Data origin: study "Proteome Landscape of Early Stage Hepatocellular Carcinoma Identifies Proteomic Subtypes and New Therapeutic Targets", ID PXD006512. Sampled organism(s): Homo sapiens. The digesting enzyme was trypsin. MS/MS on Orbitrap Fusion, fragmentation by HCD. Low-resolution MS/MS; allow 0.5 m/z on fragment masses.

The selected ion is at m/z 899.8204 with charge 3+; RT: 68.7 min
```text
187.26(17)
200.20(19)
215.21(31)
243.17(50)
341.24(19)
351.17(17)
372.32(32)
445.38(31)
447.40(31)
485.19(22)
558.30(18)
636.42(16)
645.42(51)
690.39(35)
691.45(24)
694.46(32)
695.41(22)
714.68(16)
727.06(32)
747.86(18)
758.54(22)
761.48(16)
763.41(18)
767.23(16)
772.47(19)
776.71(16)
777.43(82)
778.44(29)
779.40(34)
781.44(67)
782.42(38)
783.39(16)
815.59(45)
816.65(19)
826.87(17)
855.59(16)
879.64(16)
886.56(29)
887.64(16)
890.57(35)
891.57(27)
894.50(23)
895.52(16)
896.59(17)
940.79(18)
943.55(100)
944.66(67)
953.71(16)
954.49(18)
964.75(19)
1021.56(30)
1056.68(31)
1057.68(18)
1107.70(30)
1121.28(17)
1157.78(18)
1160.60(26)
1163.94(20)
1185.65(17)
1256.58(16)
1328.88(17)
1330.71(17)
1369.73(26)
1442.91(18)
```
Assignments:
ion	m/z
y4	445.38
y5 +L	558.30
y6 +S	645.42
y7 +L	758.54
y8 +G	815.59
y9 +A	886.56
y10 +G	943.55
y11 +L	1056.68
y12 +T	1157.78
y15 +N(deam)GL	1442.91
y19++	964.75
y23++	1163.94
b2 +IE	243.17
b3 +E	372.32
b4 +L	485.19
b9	1021.56
b13++	714.68
a2	215.21
y8 isotope	816.65
y9 isotope	887.64
y10 isotope	944.66
y11 isotope	1057.68
Matches:
- IEELSVVNHAYN(deam)GLTLGAGLSLAQVK - 75%
- something else - 25%